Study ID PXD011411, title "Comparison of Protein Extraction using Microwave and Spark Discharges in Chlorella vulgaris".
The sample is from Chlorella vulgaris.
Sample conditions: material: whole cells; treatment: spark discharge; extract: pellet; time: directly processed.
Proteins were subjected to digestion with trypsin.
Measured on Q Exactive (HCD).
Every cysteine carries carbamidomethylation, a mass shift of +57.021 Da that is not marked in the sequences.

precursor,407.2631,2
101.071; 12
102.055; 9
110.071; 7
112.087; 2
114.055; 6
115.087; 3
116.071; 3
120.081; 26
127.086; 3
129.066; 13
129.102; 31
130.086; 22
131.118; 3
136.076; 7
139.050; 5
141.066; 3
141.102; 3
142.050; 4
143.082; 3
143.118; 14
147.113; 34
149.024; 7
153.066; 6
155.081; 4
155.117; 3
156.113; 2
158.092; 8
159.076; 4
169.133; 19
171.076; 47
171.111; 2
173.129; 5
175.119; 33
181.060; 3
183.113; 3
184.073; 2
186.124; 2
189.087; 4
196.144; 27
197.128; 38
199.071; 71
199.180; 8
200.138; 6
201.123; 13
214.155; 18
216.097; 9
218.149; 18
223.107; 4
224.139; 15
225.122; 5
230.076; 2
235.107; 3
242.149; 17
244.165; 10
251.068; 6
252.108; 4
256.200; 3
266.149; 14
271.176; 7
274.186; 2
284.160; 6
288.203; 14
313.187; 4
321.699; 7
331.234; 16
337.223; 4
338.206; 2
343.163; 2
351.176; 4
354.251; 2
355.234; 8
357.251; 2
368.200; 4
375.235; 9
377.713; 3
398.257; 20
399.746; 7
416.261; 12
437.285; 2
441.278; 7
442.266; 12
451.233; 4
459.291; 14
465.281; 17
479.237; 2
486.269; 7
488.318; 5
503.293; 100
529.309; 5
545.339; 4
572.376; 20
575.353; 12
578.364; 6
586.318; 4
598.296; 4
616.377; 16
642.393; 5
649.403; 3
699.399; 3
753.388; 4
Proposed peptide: QIIQLAK
Reliability: 0.99
Explained intensity: 31%; Bond coverage: 5 of 6; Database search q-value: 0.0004; Organism: Chlorella vulgaris; Precursor neutral mass: 812.512 Da
Interpreted peaks: 147.113 y1, 218.149 y2, 331.234 y3, 459.291 y4, 572.376 y5, 242.149 b2, 355.234 b3, 129.102 y1-H2O, 130.086 y1-NH3, 200.138 y2-H2O, 201.123 y2-NH3, 441.278 y4-H2O, 442.266 y4-NH3, 224.139 b2-H2O, 225.122 b2-NH3, 337.223 b3-H2O, 338.206 b3-NH3, 465.281 b4-H2O, 578.364 b5-H2O, 649.403 b6-H2O, 101.071 a1, 214.155 a2, 398.257 precursor-H2O++, 313.187 internal QLA